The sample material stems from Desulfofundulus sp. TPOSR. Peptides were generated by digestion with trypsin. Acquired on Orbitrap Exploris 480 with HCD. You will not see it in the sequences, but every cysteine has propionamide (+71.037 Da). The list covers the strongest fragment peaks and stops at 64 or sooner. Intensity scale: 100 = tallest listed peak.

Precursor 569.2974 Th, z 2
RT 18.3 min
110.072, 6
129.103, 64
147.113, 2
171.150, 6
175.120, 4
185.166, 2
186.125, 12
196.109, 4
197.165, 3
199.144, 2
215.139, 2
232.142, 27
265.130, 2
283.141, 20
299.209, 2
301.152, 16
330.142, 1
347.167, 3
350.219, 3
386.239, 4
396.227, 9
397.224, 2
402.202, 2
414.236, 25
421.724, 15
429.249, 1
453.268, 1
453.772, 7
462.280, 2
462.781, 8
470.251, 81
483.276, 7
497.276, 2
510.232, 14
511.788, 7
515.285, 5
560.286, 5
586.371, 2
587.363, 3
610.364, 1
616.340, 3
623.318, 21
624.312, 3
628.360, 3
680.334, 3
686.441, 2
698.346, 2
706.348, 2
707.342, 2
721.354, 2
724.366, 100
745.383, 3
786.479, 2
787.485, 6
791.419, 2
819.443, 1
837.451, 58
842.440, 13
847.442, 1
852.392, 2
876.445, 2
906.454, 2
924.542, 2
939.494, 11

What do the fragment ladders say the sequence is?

Precursor neutral mass is 1136.580 Da (m/z 569.2974, charge state 2+).

Reading from the C-terminal end, the y series starts at water plus a proton (19.018):
y1 175.120: +156.102 = R
y2 232.142: +57.022 = G
y3 347.167: +115.025 = D
y4 510.232: +163.065 = Y
y5 623.318: +113.086 = L/I
y6 724.366: +101.048 = T
y7 837.451: +113.085 = L/I
From the last y ion to the intact peptide (MH+): 300.14 = a mass that would fit H + Y, or N + W

b series, read from the N-terminus, beginning at a proton (1.007):
b 301.152: +300.145 = an unassigned stretch
b 414.236: +113.084 = L/I
b 515.285: +101.049 = T
b 906.454: +391.169 = an unassigned stretch
The gap from the last b ion to the whole peptide (MH+, less water) is 213.12, which corresponds to a mass that would fit G + R, or N + V

That gives <gap 300.145>LTLYDGR; these steps do not settle the rest. Read L as L or I.

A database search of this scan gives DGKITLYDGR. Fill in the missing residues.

The gap of 300.145 is DGK, calculated 300.143.
The peptide's calculated mass is 1136.583 Da.

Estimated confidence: 90%
Peak assignments: y1 at 175.120; y2 at 232.142; y3 at 347.167; y4 at 510.232; y5 at 623.318; y6 at 724.366; y7 at 837.451; y8^2 at 483.276; y9^2 at 511.788; b3 at 301.152; b4 at 414.236; b5 at 515.285; b8 at 906.454; y3-17 at 330.142; y6-18 at 706.348; y6-17 at 707.342; y7-18 at 819.443; b3-18 at 283.141; b4-18 at 396.227; b5-18 at 497.276; b6-18 at 610.364; a4 at 386.239; int GK at 186.125; int IT at 215.139; int GKI at 299.209